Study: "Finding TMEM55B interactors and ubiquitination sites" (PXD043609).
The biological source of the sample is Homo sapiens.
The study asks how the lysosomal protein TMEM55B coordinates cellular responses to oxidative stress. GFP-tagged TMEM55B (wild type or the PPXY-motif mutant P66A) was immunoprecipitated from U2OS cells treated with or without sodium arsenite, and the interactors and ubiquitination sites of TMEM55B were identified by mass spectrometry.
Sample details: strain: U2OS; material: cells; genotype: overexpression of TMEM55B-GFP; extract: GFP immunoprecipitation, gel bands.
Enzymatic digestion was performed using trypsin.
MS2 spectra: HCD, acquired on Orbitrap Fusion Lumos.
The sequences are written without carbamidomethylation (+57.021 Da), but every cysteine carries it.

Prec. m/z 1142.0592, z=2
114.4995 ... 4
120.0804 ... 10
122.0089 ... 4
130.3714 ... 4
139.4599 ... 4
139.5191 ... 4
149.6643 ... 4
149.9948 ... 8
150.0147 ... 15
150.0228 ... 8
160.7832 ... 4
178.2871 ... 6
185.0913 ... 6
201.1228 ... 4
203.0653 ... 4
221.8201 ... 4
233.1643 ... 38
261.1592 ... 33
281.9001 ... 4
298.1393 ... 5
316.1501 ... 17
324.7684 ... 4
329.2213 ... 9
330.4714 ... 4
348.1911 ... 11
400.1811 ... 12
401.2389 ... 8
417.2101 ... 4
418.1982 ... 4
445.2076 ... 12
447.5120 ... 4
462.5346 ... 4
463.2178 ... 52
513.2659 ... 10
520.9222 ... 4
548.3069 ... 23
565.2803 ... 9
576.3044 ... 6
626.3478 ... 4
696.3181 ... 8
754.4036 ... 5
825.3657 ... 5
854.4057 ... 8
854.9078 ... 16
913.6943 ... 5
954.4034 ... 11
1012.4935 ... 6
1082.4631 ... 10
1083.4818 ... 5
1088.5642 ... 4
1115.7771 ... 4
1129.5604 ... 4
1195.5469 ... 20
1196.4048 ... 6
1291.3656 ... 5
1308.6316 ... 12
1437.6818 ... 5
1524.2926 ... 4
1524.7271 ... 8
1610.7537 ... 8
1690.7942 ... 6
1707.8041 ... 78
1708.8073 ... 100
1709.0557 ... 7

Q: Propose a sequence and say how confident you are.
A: FLSDIPSSQILQEEMTWMK (0.99)

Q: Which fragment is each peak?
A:
- 120.0804: immonium F
- 185.0913: PS internal
- 201.1228: LS internal
- 203.0653: SD internal
- 233.1643: a2
- 261.1592: b2
- 298.1393: LSD-H2O internal
- 316.1501: LSD internal
- 348.1911: b3
- 400.1811: PSSQ internal
- 445.2076: b4-H2O
- 463.2178: b4
- 513.2659: PSSQI internal
- 548.3069: a5
- 565.2803: y4
- 576.3044: b5
- 626.3478: PSSQIL internal
- 696.3181: y5
- 825.3657: y6
- 854.4057: y14^2+
- 854.9078: y14^2+ iso1
- 954.4034: y7
- 1082.4631: y8
- 1088.5642: b10
- 1195.5469: y9
- 1308.6316: y10
- 1610.7537: y13
- 1707.8041: y14
- 1708.8073: y14 iso1

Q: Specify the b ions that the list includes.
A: b2, b3, b4, b5 and b10.

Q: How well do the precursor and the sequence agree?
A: A theoretical m/z of 1142.0554 puts the error at +3.3 ppm.

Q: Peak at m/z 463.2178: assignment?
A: The annotation at m/z 463.2178 is b4, which stands for the first 4 residues (FLSD), charge 1+.